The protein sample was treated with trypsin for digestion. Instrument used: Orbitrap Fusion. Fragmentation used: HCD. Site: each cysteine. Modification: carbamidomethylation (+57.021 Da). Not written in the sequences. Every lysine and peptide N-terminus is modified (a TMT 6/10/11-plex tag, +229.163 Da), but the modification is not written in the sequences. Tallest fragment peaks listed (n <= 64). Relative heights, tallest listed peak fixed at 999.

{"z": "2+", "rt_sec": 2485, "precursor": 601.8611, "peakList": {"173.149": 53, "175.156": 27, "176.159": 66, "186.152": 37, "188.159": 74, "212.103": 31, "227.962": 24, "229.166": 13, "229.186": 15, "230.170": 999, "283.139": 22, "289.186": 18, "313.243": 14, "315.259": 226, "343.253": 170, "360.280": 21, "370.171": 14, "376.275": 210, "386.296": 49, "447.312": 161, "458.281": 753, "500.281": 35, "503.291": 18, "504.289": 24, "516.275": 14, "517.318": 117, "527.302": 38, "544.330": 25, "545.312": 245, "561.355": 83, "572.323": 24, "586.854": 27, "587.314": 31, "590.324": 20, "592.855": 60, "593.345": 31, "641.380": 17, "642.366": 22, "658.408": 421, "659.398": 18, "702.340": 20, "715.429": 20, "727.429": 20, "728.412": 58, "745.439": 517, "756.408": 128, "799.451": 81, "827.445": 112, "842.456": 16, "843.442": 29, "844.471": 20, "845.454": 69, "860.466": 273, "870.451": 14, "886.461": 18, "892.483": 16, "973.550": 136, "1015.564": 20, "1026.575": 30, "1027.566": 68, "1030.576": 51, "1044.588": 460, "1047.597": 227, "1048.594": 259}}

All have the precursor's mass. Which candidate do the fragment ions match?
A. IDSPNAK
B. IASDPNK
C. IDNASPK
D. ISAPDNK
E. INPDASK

A: IDSPNAK.

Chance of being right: 0.99
Assigned peaks:
230.170  cleaved tag
458.281  b2
745.439  y5
658.408  y4
860.466  y6
545.312  b3
315.259  a1
376.275  y1
343.253  b1
447.312  y2
756.408  b5
517.318  a3
827.445  b6
561.355  y3
799.451  a6
592.855  p-H2O++
728.412  y5-NH3
527.302  b3-H2O
593.345  p-NH3++
212.103  internal-PN
843.442  y6-NH3
544.330  y3-NH3
642.366  b4
283.139  internal-PNA
727.429  y5-H2O
641.380  y4-NH3
842.456  y6-H2O
370.171  internal-SPNA